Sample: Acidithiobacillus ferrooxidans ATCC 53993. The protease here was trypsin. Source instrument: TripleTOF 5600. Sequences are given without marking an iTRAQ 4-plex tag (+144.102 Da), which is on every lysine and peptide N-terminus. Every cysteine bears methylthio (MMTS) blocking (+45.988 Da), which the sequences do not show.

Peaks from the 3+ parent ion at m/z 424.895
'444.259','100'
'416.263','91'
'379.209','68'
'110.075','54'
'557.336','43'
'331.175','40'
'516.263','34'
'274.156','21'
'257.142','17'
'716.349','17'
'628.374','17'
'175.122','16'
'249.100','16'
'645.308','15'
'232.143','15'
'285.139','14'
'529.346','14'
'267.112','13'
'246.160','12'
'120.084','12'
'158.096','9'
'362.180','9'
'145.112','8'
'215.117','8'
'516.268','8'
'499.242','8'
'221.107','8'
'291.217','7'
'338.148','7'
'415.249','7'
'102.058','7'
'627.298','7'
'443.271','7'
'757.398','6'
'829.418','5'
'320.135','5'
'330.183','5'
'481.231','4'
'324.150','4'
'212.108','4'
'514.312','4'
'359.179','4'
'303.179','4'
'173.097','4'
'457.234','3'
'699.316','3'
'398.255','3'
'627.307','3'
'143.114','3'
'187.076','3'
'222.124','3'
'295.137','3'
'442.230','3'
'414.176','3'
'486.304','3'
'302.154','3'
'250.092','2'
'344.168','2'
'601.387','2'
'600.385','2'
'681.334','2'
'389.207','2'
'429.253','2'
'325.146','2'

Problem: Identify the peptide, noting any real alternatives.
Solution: EGLLAEHFGR
Confidence: 0.99

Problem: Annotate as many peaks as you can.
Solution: 175.122 y1 | 215.117 y2-17 | 232.143 y2 | 246.160 a1 | 249.100 EH-18 internal | 267.112 EH internal | 274.156 b1 | 303.179 a2 | 320.135 AEH-18 internal | 331.175 b2 | 338.148 AEH internal | 362.180 y3-17 | 379.209 y3 | 414.176 EHF internal | 416.263 a3 | 444.259 b3 | 499.242 y4-17 | 516.268 y4 | 529.346 a4 | 557.336 b4 | 600.385 a5 | 627.298 y5-18 | 628.374 b5 | 645.308 y5 | 699.316 y6-17 | 716.349 y6 | 829.418 y7

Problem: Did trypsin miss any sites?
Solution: No missed cleavages.

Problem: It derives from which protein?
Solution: Uncharacterized protein (DN052_07885, A0A2W1K320), residues 79 to 88.

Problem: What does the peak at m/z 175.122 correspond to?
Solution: m/z 175.122 is y1: the last residue (R), charge 1+.

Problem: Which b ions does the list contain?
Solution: b1, b2, b3, b4 and b5.